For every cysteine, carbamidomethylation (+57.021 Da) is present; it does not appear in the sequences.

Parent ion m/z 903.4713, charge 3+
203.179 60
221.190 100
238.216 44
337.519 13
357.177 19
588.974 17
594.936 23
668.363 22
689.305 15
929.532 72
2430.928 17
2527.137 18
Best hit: NLEFLELSFNDLSGSIPSSLSTLPK
How sure: low, 60%
Competing matches: another sequence or form (low, 40%)
Neutral mass: 2707.392 Da
What each peak is:
929.532 → y9
357.177 → b3

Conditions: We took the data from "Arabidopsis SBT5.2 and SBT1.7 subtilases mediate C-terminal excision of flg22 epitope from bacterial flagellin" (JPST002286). The sample: organism: Arabidopsis thaliana; strain: Columbia; material: native 2D gel piece of submerged culture medium; genotype: wild type; medium: B5 liquid medium with 1% sucrose; extract: in-gel Lys-C/trypsin digest. The digesting enzyme was trypsin. Recorded with HCD fragmentation (instrument: Q Exactive).